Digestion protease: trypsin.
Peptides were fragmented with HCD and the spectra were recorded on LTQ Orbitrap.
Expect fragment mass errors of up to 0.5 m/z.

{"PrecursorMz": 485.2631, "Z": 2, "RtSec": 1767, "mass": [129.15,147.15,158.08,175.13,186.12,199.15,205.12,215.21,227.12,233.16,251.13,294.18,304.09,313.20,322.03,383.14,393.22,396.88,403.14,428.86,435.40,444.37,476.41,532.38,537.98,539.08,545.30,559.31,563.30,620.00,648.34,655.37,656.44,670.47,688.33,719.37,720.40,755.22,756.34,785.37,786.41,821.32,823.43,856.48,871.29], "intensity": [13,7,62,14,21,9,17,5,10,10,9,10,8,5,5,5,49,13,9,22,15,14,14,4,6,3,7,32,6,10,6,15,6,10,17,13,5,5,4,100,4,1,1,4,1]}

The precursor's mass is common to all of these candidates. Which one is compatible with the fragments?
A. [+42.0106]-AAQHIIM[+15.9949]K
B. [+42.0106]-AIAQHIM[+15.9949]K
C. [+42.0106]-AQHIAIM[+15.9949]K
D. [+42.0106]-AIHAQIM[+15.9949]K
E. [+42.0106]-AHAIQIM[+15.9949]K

Best fit: E
Ion matches (b and y): 9 for A, 7 for B, 6 for C, 9 for D and 11 for E.

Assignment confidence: 85%
Ions assigned:
129.15	y(1)-H2O
147.15	y(1)
233.16	b(2)-H2O
251.13	b(2)
294.18	y(2) or a(3)
304.09	b(3)-H2O
322.03	b(3)
428.86	y(7)^2
435.40	b(4)
476.41	precursor-H2O^2
545.30	b(5)-H2O
563.30	b(5)
648.34	y(5)
719.37	y(6)
720.40	y(6)+i
823.43	b(7)
856.48	y(7)